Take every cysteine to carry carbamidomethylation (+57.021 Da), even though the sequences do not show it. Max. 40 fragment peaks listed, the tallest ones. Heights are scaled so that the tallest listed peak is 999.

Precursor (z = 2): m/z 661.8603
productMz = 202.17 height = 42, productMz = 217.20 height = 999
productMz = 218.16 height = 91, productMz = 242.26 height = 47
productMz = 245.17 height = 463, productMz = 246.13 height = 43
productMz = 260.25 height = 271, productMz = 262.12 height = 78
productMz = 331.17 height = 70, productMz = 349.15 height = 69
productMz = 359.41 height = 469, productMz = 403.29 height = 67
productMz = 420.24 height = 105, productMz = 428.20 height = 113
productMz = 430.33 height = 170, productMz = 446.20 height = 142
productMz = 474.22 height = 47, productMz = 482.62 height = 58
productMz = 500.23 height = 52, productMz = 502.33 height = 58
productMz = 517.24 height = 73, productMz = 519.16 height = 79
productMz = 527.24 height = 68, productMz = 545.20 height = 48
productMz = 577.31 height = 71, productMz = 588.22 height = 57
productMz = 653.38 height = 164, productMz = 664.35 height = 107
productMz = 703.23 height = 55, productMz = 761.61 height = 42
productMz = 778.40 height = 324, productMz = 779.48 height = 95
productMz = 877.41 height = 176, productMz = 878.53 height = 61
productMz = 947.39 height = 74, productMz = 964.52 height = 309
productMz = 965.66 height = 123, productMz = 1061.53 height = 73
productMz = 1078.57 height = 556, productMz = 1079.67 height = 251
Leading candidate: PFNSVNSFAVLK
Estimated confidence: firm
PTMs: none | Molecular formula: C62H95N15O17 | Precursor mass error: +2.3 ppm | Backbone bonds with an ion: 9 of 11 | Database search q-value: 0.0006 | Protein's organism: Bacillus subtilis | Precursor neutral mass: 1321.706 Da | Termini: one end was not made by the enzyme
Labelled peaks:
mz,ion
217.20,a2
242.26,y2-H2O
245.17,b2
260.25,y2
331.17,a3
359.41,y3
428.20,b4-H2O
430.33,y4
446.20,b4
517.24,a5
527.24,b5-H2O
545.20,b5
577.31,y5
664.35,y6
778.40,y7
779.48,y7 13C
877.41,y8
878.53,y8 13C
964.52,y9
965.66,y9 13C
1061.53,y10-NH3
1078.57,y10
1079.67,y10 13C

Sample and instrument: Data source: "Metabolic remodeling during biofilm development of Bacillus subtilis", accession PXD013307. Material from Bacillus subtilis subsp. subtilis NCIB 3610 = ATCC 6051 = DSM 10 was analysed. Recorded for this sample: strain: NCIB 3610; material: pellicle biofilm cells; time: 28 h. The enzyme used for digestion was trypsin. The peptide ions were fragmented by HCD. Fragments were measured at unit resolution, so match them within 0.5 m/z.